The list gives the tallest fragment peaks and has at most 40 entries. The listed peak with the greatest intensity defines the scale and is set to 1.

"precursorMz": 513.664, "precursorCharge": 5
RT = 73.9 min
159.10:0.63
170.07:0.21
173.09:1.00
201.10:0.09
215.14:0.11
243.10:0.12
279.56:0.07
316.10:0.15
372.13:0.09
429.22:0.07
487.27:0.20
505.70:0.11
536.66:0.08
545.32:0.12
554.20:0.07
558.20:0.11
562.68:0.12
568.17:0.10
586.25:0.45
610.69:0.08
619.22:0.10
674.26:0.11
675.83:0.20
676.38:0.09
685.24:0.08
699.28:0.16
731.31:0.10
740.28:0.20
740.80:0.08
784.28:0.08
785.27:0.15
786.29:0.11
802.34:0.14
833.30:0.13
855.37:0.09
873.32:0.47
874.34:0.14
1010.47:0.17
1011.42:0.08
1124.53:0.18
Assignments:
y4	545.32
y5	674.26
y6	802.34
y7	873.32
y8	1010.47
y8++	505.70
y9	1124.53
y9++	562.68
y10++	619.22
y11++	675.83
y12++	740.28
y13++	833.30
b2	201.10
y6-H2O	784.28
y6-NH3	785.27
y7-H2O	855.37
y12-H2O++	731.31
b6-H2O	554.20
a2	173.09
imm. W	159.10
y7 isotope	874.34
y8 isotope	1011.42
Sequences that fit: {"TVGGKEDVIWELLNHAQEH[Carbamidomethyl]FGK": "65%", "TVGGKEDVIWELLNHAQE[Carbamidomethyl]HFGK": "5%", "other": "30%"}
The fragments leave the site open.
Neutral mass: 2563.284 Da

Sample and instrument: The proteins had been digested by trypsin. Fragmentation by HCD. Expect fragment mass errors of up to 0.5 m/z.